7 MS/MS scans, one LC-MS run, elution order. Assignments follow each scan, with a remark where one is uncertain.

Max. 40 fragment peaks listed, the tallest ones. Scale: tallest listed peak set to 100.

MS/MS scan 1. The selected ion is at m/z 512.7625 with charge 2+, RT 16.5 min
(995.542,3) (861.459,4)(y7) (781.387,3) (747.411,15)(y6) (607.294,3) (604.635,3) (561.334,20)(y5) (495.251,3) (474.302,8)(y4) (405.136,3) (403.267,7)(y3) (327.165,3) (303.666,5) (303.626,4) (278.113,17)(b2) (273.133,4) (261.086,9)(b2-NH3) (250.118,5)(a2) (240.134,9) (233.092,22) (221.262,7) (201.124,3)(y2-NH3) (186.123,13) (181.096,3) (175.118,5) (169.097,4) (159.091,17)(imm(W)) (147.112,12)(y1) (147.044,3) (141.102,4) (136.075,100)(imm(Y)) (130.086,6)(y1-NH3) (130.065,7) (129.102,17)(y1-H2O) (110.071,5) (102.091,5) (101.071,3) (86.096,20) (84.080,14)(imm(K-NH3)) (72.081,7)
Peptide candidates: {"YNWSAK[Carbamidomethyl]AK": 0.75, "anything else": 0.25}

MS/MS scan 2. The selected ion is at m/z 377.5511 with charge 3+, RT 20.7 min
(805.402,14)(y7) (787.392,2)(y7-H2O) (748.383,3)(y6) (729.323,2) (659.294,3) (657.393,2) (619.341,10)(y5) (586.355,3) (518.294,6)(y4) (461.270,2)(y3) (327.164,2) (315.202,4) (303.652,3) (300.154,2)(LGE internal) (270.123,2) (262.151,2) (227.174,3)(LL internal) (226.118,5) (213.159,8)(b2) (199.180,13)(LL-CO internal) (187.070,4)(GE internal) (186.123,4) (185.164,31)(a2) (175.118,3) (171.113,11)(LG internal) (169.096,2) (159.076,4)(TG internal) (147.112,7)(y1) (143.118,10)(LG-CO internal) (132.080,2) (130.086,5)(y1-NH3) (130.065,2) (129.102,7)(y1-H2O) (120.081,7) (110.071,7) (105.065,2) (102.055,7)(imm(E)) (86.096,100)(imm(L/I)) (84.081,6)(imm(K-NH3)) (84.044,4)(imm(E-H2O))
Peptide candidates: {"VLLGETGK[Carbamidomethyl]EK": 0.70, "anything else": 0.30}

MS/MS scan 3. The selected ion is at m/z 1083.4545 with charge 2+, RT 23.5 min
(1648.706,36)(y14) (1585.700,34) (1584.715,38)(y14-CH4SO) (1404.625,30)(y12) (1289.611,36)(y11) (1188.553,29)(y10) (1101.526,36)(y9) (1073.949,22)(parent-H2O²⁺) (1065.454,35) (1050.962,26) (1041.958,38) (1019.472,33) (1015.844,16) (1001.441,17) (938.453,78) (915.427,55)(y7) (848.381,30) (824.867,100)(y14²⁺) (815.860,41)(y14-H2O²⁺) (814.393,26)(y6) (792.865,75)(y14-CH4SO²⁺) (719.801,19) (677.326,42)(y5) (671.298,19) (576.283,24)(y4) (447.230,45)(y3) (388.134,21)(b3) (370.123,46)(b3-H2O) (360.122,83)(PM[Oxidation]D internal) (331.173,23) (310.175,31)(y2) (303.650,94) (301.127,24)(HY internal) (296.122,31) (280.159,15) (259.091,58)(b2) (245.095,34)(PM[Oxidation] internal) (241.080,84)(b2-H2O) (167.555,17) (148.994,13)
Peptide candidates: {"EEEEPM[Oxidation]DTSSVTHTEHYK at M+1": 0.98}
Modified residues: oxidation on M6

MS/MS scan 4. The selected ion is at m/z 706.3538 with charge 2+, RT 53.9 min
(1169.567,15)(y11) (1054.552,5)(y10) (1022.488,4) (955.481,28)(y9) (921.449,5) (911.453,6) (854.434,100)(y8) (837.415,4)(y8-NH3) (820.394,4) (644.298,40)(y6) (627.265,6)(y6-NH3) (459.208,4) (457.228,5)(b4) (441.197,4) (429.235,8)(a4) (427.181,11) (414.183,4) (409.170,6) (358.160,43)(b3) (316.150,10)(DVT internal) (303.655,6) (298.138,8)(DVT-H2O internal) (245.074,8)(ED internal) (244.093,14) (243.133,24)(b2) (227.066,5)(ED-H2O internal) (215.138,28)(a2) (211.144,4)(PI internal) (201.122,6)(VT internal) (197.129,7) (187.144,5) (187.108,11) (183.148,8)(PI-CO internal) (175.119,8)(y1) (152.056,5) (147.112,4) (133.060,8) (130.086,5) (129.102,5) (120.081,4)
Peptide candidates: {"IEDVTPIPSD[Dehydrated]STR": 0.55, "IEDVTPIPS[Dehydrated]DSTR": 0.10, "IEDVTPIPSDS[Dehydrated]TR": 0.10, "IEDVTPIPSDST[Dehydrated]R": 0.10}
Positional isomers that this scan does not fully resolve.

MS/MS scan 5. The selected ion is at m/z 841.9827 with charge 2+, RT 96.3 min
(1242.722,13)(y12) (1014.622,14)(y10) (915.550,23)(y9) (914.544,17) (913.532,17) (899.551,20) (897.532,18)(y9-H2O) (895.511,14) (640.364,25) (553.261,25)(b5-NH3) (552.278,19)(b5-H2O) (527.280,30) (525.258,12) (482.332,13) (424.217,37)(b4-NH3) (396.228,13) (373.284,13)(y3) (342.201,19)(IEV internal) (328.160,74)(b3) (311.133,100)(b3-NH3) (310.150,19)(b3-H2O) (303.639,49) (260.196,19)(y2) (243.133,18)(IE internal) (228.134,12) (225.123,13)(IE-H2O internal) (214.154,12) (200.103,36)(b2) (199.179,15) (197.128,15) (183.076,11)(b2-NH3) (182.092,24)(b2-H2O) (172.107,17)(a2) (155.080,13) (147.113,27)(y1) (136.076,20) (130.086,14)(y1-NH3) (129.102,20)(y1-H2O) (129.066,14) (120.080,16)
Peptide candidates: {"QAQIEVVP[Oxidation]SASALIIK": 0.65, "anything else": 0.35}

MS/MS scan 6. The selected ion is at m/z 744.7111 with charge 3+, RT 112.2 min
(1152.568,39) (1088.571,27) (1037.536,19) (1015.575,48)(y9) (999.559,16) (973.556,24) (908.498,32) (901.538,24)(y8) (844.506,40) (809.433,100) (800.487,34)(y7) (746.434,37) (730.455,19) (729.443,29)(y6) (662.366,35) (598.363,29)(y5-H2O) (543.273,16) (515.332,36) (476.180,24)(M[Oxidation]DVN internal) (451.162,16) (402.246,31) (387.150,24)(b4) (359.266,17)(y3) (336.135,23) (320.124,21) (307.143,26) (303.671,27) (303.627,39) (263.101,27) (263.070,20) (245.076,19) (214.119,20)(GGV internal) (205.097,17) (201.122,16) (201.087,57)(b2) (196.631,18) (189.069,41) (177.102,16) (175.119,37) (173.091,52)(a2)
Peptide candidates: {"AEEGIAAGGVM[Oxidation]DVNTALQEVLK at M+1": 0.90}
Modified residues: oxidation on M11

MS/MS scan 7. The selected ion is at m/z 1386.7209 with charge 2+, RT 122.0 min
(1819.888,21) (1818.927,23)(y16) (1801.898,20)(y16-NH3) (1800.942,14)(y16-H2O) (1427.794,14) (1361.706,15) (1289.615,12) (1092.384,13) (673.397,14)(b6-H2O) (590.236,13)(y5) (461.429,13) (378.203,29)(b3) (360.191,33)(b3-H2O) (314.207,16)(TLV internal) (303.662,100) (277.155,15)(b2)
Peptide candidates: {"LYTLVTYVPVTTFKNLQTVNVDEN at M+1": 0.45, "LYTLVTYVPVTTFKN[Deamidated]LQTVNVDEN": 0.05, "anything else": 0.50}
Deamidation and a 13C precursor both add about 1 Da.

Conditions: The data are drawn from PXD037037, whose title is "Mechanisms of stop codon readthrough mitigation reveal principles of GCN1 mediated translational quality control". Organisms in this study: Caenorhabditis elegans and Homo sapiens. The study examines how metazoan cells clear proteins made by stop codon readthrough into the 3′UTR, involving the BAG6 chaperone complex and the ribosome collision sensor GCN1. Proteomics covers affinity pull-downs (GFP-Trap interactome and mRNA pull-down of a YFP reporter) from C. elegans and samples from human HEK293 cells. enzyme=trypsin. Measured on Q Exactive HF (HCD).